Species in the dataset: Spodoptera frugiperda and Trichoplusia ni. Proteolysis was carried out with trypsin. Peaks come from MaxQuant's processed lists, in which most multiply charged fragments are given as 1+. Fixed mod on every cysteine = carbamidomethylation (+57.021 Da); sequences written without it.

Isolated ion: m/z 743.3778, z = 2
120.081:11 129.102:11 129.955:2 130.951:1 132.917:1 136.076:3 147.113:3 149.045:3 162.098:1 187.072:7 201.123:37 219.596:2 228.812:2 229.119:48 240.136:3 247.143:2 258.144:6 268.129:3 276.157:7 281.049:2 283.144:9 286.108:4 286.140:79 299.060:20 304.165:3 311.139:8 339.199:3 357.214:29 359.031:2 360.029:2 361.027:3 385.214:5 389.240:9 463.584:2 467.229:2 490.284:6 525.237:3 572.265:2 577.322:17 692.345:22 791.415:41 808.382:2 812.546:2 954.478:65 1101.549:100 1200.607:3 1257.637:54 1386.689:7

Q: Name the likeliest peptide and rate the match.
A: {"VEGVFYVN[Deamidated]STLEK": "99%"}

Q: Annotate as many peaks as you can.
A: 120.081 (immonium F), 129.102 (y1-H2O), 136.076 (immonium Y), 147.113 (y1), 187.072 (internal EG), 201.123 (a2), 229.119 (b2), 247.143 (internal VF), 258.144 (a3), 268.129 (b3-H2O), 276.157 (y2), 283.144 (internal FY-CO), 286.140 (b3), 304.165 (internal GVF), 311.139 (internal FY), 357.214 (a4), 385.214 (b4), 389.240 (y3), 467.229 (internal GVFY), 490.284 (y4), 525.237 (internal FYVN[Deamidated]), 577.322 (y5), 692.345 (y6), 791.415 (y7), 954.478 (y8), 1101.549 (y9), 1200.607 (y10), 1257.637 (y11), 1386.689 (y12)

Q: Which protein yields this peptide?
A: RNA-splicing ligase RtcB homolog (LOC118266935, A0A9R0D110, Spodoptera frugiperda), residues 33 to 45; it is shared, with other genes numbering 2.